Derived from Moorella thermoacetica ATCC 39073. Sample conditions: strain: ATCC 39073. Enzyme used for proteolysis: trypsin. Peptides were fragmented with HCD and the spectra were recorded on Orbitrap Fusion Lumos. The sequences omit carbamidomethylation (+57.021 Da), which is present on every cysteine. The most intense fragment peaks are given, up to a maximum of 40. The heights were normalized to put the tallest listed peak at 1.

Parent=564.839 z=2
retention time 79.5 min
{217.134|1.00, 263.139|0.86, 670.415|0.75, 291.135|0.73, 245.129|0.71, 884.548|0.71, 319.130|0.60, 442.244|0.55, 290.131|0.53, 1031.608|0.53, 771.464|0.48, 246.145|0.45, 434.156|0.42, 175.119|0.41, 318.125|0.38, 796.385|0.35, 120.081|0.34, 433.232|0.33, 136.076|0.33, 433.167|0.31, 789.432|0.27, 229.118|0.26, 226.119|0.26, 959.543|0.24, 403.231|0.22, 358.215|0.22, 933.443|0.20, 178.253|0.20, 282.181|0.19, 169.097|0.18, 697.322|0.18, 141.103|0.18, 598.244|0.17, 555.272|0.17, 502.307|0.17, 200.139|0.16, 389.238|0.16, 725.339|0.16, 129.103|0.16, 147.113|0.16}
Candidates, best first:
1) PFLTPALLEK - 99%
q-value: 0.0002
Neutral mass: 1127.663 Da
Residues the ladder does not order: P5-L7, L8-E9
Annotated peaks:
{217.134|1.00 a2, 263.139|0.86 unknown, 670.415|0.75 y6, 291.135|0.73 unknown, 245.129|0.71 b2, 884.548|0.71 y8, 319.130|0.60 unknown, 442.244|0.55 unknown, 290.131|0.53 unknown, 1031.608|0.53 y9, 771.464|0.48 y7, 246.145|0.45 unknown, 434.156|0.42 unknown, 175.119|0.41 unknown, 318.125|0.38 unknown, 796.385|0.35 unknown, 120.081|0.34 immonium F, 433.232|0.33 unknown, 136.076|0.33 unknown, 433.167|0.31 unknown, 789.432|0.27 unknown, 229.118|0.26 unknown, 226.119|0.26 unknown, 959.543|0.24 unknown, 403.231|0.22 unknown, 358.215|0.22 b3, 933.443|0.20 unknown, 178.253|0.20 unknown, 282.181|0.19 PAL internal, 169.097|0.18 unknown, 697.322|0.18 unknown, 141.103|0.18 unknown, 598.244|0.17 unknown, 555.272|0.17 unknown, 502.307|0.17 unknown, 200.139|0.16 unknown, 389.238|0.16 y3, 725.339|0.16 unknown, 129.103|0.16 y1-18, 147.113|0.16 y1}